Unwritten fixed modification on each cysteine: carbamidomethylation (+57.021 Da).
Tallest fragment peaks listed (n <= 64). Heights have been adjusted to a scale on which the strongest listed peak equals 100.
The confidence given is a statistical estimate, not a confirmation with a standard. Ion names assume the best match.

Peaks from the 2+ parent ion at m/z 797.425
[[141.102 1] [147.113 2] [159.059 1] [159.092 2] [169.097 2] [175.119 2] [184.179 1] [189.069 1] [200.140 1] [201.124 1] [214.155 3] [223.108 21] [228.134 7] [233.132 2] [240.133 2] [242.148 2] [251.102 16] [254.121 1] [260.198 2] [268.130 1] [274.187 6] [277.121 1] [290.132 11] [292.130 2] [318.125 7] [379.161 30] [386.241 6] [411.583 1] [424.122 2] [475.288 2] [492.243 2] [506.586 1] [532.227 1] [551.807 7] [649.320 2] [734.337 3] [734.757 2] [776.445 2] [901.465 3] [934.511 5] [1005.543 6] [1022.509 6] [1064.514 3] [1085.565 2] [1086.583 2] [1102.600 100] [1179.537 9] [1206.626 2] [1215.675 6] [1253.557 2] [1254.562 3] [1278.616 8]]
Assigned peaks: y1 +R = 175.12; y7 = 776.45; y9 +GT = 934.51; y10 +A = 1005.54; y11 +P = 1102.60; y11²⁺ = 551.81; y12 +I = 1215.68; b2 +SY = 251.10; b3 +Q = 379.16; b4 +I = 492.24; y11-NH3 = 1085.57; a2 = 223.11; int PA-CO = 141.10; int PA = 169.10; int QI-CO = 214.16; int QI = 242.15; int YQ = 292.13
Candidate sequences:
  SYQIPAGTNGLFVAR	almost certain, 99%
Modifications: none | Matched intensity: 66% | Cleavages seen: 7 of 14 | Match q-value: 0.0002 | Measured neutral mass: 1592.835 Da | Stretches of unproven order: S1-Y2, G7-T8, N9-A14

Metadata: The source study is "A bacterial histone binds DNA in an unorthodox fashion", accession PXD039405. Sample conditions: organism: Bdellovibrio bacteriovorus; material: cells; extract: whole cell extract; method: Q Exactive, HCD, 120 min gradient. Protease used: trypsin. Fragmentation mode: HCD.